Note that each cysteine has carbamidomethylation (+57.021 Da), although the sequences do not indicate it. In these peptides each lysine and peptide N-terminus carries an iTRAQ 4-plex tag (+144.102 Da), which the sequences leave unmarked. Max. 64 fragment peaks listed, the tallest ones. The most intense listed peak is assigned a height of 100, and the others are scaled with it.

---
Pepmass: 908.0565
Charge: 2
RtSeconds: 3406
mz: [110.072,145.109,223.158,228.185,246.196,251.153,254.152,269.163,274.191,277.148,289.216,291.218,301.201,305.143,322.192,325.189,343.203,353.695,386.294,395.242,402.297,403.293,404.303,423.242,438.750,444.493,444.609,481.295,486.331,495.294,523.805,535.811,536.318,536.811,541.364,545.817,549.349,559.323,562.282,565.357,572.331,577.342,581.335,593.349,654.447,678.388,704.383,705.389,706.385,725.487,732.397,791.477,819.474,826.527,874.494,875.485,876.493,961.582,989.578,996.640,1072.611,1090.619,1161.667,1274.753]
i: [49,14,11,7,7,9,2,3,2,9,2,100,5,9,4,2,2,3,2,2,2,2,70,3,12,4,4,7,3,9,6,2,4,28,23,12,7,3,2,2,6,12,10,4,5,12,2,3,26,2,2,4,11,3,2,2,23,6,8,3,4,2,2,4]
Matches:
1) CKELGITALHIK - 99%
Modified residues: only the fixed ones
Calculated monoisotopic mass: 1814.0813 Da
Precursor mass error: +9.4 ppm
Matched intensity: 84%
Cleavages seen: 11 of 11
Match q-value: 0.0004
Ion assignments: 291.22: y1; 404.30: y2; 110.07: imm H; 536.81: b7-18(2+); 706.39: b3; 541.36: y3; 876.49: b5; 145.11: intact tag; 545.82: b7(2+); 678.39: a3; 577.34: b2; 819.47: b4; 223.16: int(LH-28); 581.34: b8(2+); 305.14: b1; 495.29: b6(2+); 277.15: a1; 251.15: int(LH); 989.58: b6; 549.35: a2; 961.58: a6; 572.33: b8-18(2+); 654.45: y4; 791.48: a4; 1274.75: b9; 322.19: int(ALH); 1072.61: b7-18; 423.24: int(TALH); 996.64: y8; 826.53: y6; 343.20: int(GITA); 725.49: y5; 1161.67: b8; 386.29: y2-18; 1090.62: b7; 274.19: y1-17

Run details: This sample is of Homo sapiens origin. iTRAQ 4-plex labelled peptides from HCT116 clones, SCX fractionation, reversed-phase LC-MS/MS on LTQ Orbitrap Velos with HCD (and CID) fragmentation. Sample details: strain: HCT116; material: cells; health: colorectal cancer; itraq mix: metastatic clone (116, 117) vs non-metastatic parent clone (114, 115). The proteins were cleaved with trypsin. The instrument used was LTQ Orbitrap Velos.